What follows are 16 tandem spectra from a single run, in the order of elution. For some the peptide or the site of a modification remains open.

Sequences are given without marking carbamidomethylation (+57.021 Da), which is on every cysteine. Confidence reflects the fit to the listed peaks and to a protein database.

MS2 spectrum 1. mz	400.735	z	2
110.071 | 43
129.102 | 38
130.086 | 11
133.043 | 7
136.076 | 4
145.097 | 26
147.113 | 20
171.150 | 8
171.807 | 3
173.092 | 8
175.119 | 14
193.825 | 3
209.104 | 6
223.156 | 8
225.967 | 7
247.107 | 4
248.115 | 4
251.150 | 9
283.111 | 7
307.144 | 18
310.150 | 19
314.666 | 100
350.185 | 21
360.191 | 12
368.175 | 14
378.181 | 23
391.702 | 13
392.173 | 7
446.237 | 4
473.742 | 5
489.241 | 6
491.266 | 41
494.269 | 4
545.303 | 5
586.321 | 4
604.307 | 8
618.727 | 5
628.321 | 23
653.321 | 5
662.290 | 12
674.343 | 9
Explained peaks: none made
Rank 1: unknown
Neutral mass: 799.455 Da

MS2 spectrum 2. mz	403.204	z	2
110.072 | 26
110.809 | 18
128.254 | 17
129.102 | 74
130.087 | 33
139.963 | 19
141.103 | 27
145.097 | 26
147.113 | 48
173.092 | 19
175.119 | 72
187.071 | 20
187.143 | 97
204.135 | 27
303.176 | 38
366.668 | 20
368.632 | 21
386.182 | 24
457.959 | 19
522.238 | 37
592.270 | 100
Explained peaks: none made
Rank 1: no reliable match
Neutral mass: 804.393 Da

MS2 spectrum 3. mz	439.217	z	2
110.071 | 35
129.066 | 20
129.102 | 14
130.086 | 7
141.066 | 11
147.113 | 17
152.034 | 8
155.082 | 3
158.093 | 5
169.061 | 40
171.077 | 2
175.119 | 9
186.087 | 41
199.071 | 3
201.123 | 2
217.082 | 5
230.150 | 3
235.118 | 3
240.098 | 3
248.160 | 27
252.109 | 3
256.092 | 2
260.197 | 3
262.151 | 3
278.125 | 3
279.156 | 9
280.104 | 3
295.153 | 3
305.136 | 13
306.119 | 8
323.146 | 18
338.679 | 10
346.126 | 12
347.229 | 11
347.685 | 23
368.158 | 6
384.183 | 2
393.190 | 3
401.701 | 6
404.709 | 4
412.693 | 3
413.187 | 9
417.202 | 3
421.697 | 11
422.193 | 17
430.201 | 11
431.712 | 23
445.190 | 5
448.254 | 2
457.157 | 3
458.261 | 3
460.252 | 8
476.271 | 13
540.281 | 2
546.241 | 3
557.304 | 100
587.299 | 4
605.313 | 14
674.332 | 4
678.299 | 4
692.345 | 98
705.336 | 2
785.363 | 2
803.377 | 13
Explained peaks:
147.113	y1 +K
248.160	y2 +T
347.229	y3 +V
476.271	y4 +E
605.313	y5 +E
692.345	y6 +S
186.087	b2 +GQ
129.102	y1-H2O
130.086	y1-NH3
230.150	y2-H2O
458.261	y4-H2O
587.299	y5-H2O
674.332	y6-H2O
803.377	y7-NH3
401.701	y7-H2O++
169.061	b2-NH3
256.092	b3-NH3
158.093	a2
199.071	internal-SE-H2O
201.123	internal-VT
217.082	internal-SE
346.126	internal-SEE
445.190	internal-SEEV
Rank 1: GQSEEVTK (99%)
Formula: C35H60N10O16
Explained intensity: 46%
Neutral mass: 876.419 Da

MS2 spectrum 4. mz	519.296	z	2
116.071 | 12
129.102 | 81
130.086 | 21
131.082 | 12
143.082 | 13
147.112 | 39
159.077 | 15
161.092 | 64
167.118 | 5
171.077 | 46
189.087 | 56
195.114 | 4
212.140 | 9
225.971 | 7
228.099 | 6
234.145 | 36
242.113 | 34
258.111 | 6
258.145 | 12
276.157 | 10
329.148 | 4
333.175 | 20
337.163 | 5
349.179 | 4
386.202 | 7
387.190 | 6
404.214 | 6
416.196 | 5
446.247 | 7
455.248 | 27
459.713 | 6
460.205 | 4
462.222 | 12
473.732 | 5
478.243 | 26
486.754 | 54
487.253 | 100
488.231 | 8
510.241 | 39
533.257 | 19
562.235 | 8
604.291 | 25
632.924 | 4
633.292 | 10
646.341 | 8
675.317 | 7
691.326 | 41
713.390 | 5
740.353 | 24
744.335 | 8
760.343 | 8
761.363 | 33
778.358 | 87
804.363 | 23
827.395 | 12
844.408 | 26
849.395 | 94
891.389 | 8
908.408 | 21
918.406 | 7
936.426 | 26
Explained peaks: none made
Rank 1: unknown
Neutral mass: 1036.577 Da
Several fragments fit a peptide of similar m/z: TSASSAAEGEK, 2+, precursor 519.24. Ions: y1 147.112, b2 189.087, y2 276.157, y3 333.175, y4 462.222, y5 533.257, y6 604.291, y7 691.326, y8 778.358, y9 849.395, y10 936.426

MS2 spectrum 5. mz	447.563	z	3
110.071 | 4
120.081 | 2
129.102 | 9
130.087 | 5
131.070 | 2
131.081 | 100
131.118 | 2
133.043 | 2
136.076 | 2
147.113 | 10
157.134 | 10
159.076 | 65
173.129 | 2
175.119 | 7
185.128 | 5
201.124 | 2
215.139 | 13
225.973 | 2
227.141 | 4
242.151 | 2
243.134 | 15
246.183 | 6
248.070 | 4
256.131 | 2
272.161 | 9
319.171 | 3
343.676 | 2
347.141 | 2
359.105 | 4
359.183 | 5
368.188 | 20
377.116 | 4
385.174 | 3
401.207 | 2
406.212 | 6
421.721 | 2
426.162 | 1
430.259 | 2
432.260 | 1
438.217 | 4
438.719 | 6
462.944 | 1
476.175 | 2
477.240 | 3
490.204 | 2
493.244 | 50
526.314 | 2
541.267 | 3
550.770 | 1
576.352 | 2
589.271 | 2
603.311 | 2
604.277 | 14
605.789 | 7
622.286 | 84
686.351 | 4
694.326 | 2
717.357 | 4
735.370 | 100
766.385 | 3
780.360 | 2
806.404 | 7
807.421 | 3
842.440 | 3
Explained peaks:
175.119	y1 +R
526.314	y4 +HTL
686.351	y5 +C
343.676	y5++
842.440	y7 +GV
421.721	y7++
242.151	b2 +IQ
477.240	y8-NH3++
541.267	y9-H2O++
605.789	y10-NH3++
110.071	imm. H
133.043	imm. C(cam)
Rank 1: IQEQGVCHTLR (30%) / other (70%)
Neutral mass: 1339.667 Da

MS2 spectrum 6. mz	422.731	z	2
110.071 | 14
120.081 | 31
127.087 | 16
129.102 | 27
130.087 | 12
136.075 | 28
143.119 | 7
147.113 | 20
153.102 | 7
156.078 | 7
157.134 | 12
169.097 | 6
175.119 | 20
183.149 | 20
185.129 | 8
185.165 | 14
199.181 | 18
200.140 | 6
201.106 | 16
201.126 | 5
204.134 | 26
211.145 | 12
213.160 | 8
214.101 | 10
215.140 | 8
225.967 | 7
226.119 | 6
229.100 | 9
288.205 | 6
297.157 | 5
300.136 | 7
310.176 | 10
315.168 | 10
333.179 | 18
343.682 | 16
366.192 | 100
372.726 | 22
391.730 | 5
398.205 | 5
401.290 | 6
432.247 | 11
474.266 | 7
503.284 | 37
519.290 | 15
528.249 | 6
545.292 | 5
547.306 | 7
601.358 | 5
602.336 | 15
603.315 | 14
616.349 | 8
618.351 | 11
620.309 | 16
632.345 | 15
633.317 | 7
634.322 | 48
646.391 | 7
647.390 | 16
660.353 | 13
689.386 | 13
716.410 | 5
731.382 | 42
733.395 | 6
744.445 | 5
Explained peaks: none made
Rank 1: no reliable match
Neutral mass: 843.447 Da

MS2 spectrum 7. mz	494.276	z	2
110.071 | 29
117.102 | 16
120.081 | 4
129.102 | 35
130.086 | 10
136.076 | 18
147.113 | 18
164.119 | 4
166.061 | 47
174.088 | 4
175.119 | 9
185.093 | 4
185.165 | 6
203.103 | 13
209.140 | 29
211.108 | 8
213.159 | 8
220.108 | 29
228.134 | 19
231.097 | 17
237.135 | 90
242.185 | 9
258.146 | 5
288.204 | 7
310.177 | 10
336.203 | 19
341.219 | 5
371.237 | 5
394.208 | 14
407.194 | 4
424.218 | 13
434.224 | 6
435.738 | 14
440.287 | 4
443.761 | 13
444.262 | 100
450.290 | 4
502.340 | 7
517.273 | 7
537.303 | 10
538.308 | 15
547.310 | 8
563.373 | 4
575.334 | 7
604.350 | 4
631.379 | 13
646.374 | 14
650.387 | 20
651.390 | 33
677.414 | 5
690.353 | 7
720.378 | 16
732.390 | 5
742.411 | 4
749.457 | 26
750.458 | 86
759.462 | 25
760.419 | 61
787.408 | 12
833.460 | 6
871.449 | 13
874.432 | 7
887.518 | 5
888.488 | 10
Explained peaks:
175.119	y1 +R
288.204	y2 +L
502.340	y4 +TL
631.379	y5 +E
760.419	y6 +E
888.488	y7 +Q
228.134	b2 +VQ
742.411	y6-H2O
871.449	y7-NH3
435.738	y7-H2O++
211.108	b2-NH3
Rank 1: VQEETLLR (95%)
Formula: C42H74N12O15
Explained intensity: 15%
Neutral mass: 986.537 Da
Likely also present: VHVILNYK, 2+, precursor 493.30. Ions: y1 147.113, b2 237.135, y2 310.177, b3 336.203, y3 424.218, y4 537.303, y5 650.387, y6 749.457

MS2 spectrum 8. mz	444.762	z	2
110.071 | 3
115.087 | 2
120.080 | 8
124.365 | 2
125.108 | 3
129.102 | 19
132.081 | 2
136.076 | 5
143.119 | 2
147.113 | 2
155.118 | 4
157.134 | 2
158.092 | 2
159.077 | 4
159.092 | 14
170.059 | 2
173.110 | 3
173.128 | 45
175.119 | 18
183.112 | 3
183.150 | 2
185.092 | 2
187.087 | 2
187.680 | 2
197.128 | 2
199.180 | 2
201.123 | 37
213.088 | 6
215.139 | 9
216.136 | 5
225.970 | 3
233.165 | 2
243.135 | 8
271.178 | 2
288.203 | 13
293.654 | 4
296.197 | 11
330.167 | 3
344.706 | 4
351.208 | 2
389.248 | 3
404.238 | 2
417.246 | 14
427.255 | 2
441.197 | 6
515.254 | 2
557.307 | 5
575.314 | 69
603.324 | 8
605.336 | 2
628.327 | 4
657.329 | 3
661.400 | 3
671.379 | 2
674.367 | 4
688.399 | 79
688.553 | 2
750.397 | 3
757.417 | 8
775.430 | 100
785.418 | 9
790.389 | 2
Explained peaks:
175.119	y1 +R
288.203	y2 +L
389.248	y3 +T
575.314	y5 +EG
688.399	y6 +L
344.706	y6++
775.430	y7 +S
201.123	b2 +LS
158.092	y1-NH3
271.178	y2-NH3
557.307	y5-H2O
671.379	y6-NH3
757.417	y7-H2O
183.112	b2-H2O
296.197	b3-H2O
173.128	a2
159.077	internal-GT
197.128	internal-TL-H2O
215.139	internal-TL
243.135	internal-LE
330.167	internal-SLE
Rank 1: LSLEGTLR (95%)
Formula: C38H69N11O13
Explained intensity: 71%
Neutral mass: 887.509 Da

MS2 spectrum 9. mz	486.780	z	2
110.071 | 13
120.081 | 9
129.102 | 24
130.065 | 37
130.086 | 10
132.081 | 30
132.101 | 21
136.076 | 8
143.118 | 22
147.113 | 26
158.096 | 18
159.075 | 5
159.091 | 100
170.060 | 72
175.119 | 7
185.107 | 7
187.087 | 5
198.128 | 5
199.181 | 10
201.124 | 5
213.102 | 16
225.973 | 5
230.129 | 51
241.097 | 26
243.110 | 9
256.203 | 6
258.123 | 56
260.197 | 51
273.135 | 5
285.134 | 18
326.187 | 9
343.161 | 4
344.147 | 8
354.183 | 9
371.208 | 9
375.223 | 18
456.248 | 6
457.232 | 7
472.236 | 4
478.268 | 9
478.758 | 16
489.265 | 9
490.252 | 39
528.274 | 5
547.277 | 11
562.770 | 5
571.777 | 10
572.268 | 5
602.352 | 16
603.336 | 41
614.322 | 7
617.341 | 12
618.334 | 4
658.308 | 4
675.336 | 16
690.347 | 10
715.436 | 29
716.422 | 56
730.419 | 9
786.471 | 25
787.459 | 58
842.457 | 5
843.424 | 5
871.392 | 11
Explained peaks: none made
Rank 1: no peptide assigned
Neutral mass: 971.545 Da

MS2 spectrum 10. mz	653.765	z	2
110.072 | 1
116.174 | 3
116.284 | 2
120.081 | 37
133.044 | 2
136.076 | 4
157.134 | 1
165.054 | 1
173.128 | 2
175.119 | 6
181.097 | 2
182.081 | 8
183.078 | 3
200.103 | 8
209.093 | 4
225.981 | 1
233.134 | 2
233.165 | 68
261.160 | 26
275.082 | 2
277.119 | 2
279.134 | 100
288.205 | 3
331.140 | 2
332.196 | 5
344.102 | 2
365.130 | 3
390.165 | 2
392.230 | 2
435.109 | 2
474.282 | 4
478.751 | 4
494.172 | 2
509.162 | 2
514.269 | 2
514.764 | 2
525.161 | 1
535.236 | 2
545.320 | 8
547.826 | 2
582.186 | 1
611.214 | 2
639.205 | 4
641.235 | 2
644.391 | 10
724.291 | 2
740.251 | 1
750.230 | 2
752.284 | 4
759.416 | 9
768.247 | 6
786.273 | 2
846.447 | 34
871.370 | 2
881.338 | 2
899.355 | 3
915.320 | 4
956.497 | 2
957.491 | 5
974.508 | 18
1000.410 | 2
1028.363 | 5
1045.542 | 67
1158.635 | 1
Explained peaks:
175.119	y1 +R
535.236	y4 +MDN
752.284	y6 +GC
881.338	y7 +E
133.044	imm. C(cam)
Rank 1: RPDGEGCMDNR (30%) / other (70%)
Neutral mass: 1305.515 Da
Likely also present: FIAQSDVAWLR, 2+, precursor 653.35. Ions: b2 261.160, y2 288.205, b3 332.196, y3 474.282, y4 545.320, y5 644.391, y6 759.416, y7 846.447, y8 974.508, y9 1045.542, y10 1158.635

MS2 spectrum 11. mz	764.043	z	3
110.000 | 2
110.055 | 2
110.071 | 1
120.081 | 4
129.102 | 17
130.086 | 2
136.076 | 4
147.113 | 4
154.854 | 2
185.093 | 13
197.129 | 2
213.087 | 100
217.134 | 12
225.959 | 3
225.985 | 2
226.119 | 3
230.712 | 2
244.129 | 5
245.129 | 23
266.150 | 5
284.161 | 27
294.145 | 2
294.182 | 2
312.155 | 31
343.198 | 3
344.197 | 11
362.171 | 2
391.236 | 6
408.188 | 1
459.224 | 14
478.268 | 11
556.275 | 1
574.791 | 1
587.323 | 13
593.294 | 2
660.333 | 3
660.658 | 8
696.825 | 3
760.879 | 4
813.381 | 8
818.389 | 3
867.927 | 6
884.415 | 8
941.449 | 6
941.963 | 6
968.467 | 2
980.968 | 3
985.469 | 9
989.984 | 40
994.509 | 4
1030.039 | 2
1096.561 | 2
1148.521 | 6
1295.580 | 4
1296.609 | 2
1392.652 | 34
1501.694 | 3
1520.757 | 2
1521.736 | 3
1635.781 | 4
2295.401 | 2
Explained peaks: none made
Rank 1: unidentified
Neutral mass: 2289.107 Da

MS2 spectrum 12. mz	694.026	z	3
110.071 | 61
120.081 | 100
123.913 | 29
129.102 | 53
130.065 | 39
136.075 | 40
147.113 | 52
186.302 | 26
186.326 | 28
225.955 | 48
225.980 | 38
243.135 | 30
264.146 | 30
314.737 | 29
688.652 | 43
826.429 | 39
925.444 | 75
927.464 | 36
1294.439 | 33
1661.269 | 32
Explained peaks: none made
Rank 1: unassigned
Neutral mass: 2079.056 Da

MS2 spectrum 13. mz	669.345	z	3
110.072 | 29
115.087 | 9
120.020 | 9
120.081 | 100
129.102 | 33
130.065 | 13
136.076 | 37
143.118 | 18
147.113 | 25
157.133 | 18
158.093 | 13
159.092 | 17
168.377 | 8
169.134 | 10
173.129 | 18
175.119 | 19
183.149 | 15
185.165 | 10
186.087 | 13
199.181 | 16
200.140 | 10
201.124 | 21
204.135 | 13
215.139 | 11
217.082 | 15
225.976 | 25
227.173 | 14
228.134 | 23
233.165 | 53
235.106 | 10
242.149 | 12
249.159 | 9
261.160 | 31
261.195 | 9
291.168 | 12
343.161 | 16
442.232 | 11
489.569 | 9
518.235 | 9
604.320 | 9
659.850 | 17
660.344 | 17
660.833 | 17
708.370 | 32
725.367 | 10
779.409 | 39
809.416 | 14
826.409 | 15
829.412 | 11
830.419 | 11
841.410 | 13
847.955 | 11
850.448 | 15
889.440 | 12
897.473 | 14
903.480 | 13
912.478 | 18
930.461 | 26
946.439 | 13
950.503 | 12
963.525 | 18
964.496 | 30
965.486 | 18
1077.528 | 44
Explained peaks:
147.113	y1 +K
204.135	y2 +G
291.168	y3 +S
708.370	y7
779.409	y8 +A
850.448	y9 +A
964.496	y10 +N
343.161	b3 +IDN
442.232	b4 +V
129.102	y1-H2O
841.410	b8-NH3
201.124	a2
120.081	imm. F
Rank 1: IDNVSLTDIANAAGNFVSGK (90%)
Formula: C86H140N24O31
Explained intensity: 30%
Neutral mass: 2005.013 Da

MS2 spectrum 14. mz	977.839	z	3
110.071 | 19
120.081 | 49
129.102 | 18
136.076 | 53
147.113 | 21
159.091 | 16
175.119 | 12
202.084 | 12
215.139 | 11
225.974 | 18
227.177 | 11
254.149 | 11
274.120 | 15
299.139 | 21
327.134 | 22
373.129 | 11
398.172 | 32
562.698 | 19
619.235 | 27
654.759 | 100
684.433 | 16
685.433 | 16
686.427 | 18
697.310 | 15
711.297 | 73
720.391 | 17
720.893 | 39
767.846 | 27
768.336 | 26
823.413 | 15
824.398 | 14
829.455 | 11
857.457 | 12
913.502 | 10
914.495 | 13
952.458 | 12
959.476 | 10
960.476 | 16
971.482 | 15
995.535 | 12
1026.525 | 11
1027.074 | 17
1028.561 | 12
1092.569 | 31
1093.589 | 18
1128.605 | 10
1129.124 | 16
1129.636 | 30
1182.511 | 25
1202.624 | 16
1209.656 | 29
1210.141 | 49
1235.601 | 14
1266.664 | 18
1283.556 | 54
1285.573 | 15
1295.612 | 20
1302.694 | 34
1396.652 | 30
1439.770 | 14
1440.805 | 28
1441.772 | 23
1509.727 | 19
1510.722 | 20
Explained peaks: none made
Rank 1: unassigned
Neutral mass: 2930.495 Da

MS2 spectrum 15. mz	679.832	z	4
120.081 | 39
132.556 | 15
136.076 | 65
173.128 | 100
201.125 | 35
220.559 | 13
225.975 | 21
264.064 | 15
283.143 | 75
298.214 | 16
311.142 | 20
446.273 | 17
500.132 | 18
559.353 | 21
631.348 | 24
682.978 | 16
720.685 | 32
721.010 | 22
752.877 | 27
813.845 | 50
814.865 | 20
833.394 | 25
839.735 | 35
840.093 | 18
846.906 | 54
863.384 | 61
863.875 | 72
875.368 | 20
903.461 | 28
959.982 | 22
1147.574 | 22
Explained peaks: none made
Rank 1: no peptide assigned
Neutral mass: 2715.299 Da

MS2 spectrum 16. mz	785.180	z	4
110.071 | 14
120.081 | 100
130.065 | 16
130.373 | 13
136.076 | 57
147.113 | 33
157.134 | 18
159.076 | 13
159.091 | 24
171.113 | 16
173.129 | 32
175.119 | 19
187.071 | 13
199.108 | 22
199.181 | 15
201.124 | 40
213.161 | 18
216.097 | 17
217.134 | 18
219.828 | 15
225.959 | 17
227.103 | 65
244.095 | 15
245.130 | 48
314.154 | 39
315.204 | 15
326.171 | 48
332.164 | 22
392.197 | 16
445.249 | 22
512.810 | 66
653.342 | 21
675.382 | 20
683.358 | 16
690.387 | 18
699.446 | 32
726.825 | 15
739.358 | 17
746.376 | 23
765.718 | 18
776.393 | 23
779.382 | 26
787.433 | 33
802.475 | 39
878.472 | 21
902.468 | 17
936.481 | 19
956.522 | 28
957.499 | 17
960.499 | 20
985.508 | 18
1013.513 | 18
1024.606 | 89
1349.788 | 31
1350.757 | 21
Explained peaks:
147.113	y1 +K
315.204	y3 +PA
699.446	y7
1024.606	y10 +PEV
512.810	y10++
1349.788	y13 +PEV
675.382	y13++
201.124	b2 +VT
332.164	b3 +M
445.249	b4 +L
985.508	b9
314.154	b3-H2O
173.129	a2
326.171	internal-PEV
392.197	internal-PFF
120.081	imm. F
Rank 1: VTMLPTVDQPTTLPFFPEVPEVAVTLPAK (90%)
Formula: C147H233N31O42S
Explained intensity: 42%
Neutral mass: 3136.691 Da

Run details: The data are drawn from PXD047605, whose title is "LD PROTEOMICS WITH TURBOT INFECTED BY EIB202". The sample was prepared from Scophthalmus maximus. Conditions of this sample: material: liver lipid droplets; time: 48 hours post-injection; treatment: PBS injection (control). Enzyme used for proteolysis: trypsin. The spectra come from Q Exactive HF, and fragmentation was by HCD.